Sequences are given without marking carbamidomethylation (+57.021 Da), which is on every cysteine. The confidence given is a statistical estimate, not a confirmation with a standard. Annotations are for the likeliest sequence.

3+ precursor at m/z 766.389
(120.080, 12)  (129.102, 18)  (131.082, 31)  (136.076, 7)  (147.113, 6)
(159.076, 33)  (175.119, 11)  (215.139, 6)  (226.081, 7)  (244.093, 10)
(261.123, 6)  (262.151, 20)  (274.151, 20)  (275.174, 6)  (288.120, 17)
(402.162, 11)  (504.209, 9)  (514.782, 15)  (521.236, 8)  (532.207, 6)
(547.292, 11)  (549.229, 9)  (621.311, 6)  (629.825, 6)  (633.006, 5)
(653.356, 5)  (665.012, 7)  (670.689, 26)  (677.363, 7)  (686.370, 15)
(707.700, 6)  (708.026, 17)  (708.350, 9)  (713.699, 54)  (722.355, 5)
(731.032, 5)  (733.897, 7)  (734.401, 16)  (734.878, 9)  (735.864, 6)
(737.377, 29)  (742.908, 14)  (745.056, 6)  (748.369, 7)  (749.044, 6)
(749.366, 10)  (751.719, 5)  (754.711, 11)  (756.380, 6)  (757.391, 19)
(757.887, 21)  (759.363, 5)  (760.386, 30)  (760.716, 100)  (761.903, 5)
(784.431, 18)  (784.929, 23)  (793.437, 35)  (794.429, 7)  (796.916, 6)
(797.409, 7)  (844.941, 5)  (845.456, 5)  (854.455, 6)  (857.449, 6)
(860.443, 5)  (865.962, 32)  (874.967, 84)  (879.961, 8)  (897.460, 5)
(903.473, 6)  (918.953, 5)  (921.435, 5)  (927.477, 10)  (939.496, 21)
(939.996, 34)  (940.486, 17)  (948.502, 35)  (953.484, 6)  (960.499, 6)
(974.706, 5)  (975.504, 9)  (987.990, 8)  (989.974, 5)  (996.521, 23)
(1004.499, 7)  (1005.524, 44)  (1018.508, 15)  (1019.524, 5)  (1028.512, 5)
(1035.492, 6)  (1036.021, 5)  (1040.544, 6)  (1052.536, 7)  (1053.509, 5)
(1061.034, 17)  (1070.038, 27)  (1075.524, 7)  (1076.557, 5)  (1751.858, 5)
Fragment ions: y1 (175.119), y2 (262.151), y4 (547.292), y4^2 (274.151), y8^2 (514.782), y10^2 (629.825), y11^2 (686.370), y12^2 (742.908), y13^2 (793.437), y14^2 (874.967), y15^2 (948.502), y16^2 (1005.524), y17^2 (1070.038), y17^3 (713.699), y18^3 (737.377), b2 (159.076), b3 (288.120), b4 (402.162), b5 (549.229), b17^2 (1018.508), y6-H2O (757.391), y7-H2O (854.455), y10-NH3^2 (621.311), y11-H2O^2 (677.363), y12-NH3^2 (734.401), y13-H2O^2 (784.431), y13-NH3^2 (784.929), y14-H2O^2 (865.962), y15-H2O^2 (939.496), y15-NH3^2 (939.996), y16-H2O^2 (996.521), y17-H2O^2 (1061.034), b5-NH3 (532.207), b18-NH3^2 (1053.509), a2 (131.082), a5 (521.236), precursor-H2O^3 (760.386), precursor-NH3^3 (760.716), internal TL (215.139), internal EN-H2O (226.081), internal EN (244.093), imm F (120.080), imm Y (136.076)
Putative peptide: SAENFYTLLTERPLDRESR
Est. probability: 99%
Modifications: none; Theoretical neutral mass: 2296.1448 Da; Share of listed intensity explained: 69%; Order not shown by the fragments: T10-E11, R12-D15, R16-E17

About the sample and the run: MS2 fragmentation method: HCD. Sample: chemically synthesised peptides.